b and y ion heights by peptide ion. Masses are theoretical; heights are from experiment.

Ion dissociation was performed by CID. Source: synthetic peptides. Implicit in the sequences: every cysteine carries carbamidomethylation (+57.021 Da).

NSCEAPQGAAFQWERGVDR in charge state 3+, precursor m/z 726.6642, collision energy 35
290.146 2 y2
362.113 4 b3
491.155 3 b4
562.193 8 b5
596.797 1 y9^2
632.315 3 y10^2
696.344 5 y12^2
760.374 1 y13^2
808.900 100 y14^2
844.325 44 b8
908.940 45 y16^2
988.955 41 y17^2
1002.437 3 b18^2

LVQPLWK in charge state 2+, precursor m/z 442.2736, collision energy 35
147.113 1 y1
213.160 35 b2
333.192 4 y2
336.197 11 y5^2
341.218 24 b3
385.732 2 y6^2
543.329 44 y4
551.355 1 b5
671.388 100 y5
737.434 4 b6
770.456 3 y6

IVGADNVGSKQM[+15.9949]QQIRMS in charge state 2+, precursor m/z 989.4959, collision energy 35
341.218 2 b4
393.191 19 y3
456.245 7 b5
471.256 3 b10^2
506.276 10 y4
535.285 3 b11^2
570.288 7 b6
583.294 4 y9^2
608.803 2 b12^2
626.810 3 y10^2
634.334 19 y5
655.321 9 y11^2
669.357 12 b7
672.832 3 b13^2
704.855 8 y12^2
726.378 7 b8
762.393 100 y6
793.404 5 b15^2
813.410 7 b9
819.390 17 y14^2
854.909 7 y15^2
871.454 29 b16^2
883.420 60 y16^2
909.428 25 y7
932.954 15 y17^2
936.975 53 b17^2
941.505 15 b10
1037.487 34 y8
1069.564 11 b11
1165.582 12 y9
1216.599 5 b12
1252.614 13 y10
1309.635 74 y11
1344.658 16 b13
1408.703 12 y12
1472.716 6 b14
1522.746 13 y13
1585.800 8 b15
1637.773 3 y14
1765.832 4 y16

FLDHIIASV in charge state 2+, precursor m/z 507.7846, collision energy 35
205.118 54 y2
261.160 10 b2
276.155 22 y3
370.211 1 b6^2
376.187 5 b3
377.708 3 y7^2
389.239 16 y4
405.729 4 b7^2
434.250 4 y8^2
449.245 60 b8^2
626.330 35 b5
639.382 2 y6
739.414 82 b6
754.409 11 y7
810.451 100 b7
867.493 1 y8
897.483 47 b8

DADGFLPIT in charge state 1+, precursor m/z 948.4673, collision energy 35
330.202 15 y3
443.286 14 y4
506.188 7 b5
619.272 100 b6
647.376 1 y6
716.325 5 b7
762.403 4 y7
829.409 54 b8

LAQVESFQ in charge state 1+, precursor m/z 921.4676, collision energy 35
294.145 2 y2
313.187 5 b3
381.177 1 y3
412.255 4 b4
510.219 7 y4
541.298 22 b5
609.288 12 y5
628.330 54 b6
737.346 12 y6
775.398 100 b7
808.384 1 y7

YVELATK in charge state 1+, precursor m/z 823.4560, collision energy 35
248.160 13 y2
263.139 25 b2
319.198 53 y3
392.182 71 b3
432.282 100 y4
505.266 58 b4
561.324 83 y5
576.303 64 b5
660.393 10 y6
677.350 47 b6

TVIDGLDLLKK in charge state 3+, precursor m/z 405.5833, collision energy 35
201.123 9 b2
393.758 2 y7^2
451.271 3 y8^2
507.813 100 y9^2
557.348 2 y10^2

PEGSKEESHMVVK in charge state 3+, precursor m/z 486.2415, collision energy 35
147.113 4 y1
227.103 12 b2
246.181 7 y2
284.124 2 b3
307.178 4 y5^2
314.650 2 b6^2
345.250 4 y3
350.694 8 y6^2
371.156 3 b4
379.172 2 b7^2
415.215 4 y7^2
422.688 3 b8^2
476.290 20 y4
479.737 9 y8^2
491.217 2 b9^2
499.251 4 b5
543.784 4 y9^2
556.737 18 b10^2
587.300 4 y10^2
606.272 55 b11^2
613.349 6 y5
615.811 100 y11^2
628.294 3 b6
655.806 42 b12^2
680.332 45 y12^2
700.381 8 y6
757.336 4 b7
829.424 5 y7
844.368 1 b8
958.466 3 y8